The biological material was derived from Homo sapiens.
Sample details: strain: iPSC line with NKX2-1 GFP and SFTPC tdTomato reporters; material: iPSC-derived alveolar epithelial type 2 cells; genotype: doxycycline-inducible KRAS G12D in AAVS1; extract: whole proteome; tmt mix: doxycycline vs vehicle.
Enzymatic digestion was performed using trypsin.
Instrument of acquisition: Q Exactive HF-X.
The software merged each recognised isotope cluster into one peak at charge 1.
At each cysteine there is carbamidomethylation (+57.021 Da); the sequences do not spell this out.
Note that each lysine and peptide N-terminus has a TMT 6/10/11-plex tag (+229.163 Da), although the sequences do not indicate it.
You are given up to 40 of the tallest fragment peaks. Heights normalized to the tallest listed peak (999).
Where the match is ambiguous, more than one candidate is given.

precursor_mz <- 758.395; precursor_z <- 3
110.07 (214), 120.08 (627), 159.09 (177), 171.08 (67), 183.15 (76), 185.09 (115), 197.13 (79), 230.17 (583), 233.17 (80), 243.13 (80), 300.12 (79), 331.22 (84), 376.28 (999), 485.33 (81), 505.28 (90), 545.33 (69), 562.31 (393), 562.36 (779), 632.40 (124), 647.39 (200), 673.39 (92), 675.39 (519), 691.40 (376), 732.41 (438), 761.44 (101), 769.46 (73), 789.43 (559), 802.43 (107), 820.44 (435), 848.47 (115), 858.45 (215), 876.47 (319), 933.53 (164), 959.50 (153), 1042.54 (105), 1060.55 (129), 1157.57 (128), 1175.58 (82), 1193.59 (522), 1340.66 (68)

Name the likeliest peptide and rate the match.
1. TSSGLGGSTTDFLEEWK, probability 99%

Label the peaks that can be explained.
120.08 F immonium
159.09 W immonium
230.17 intact tag
243.13 int LE
331.22 b1
376.28 y1
505.28 b3
545.33 y2-17
562.31 b4
562.36 y2
647.39 a5
673.39 y3-18
675.39 b5
691.40 y3
732.41 b6
761.44 a7
789.43 b7
802.43 y4-18
820.44 y4
848.47 a8
858.45 b8-18
876.47 b8
933.53 y5
959.50 b9-18
1060.55 b10-18
1175.58 b11-18
1193.59 b11
1340.66 b12

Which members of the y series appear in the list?
y1, y2, y3, y4 and y5.

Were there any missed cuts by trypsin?
None.

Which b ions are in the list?
b1, b3, b4, b5, b6, b7, b8, b11 and b12.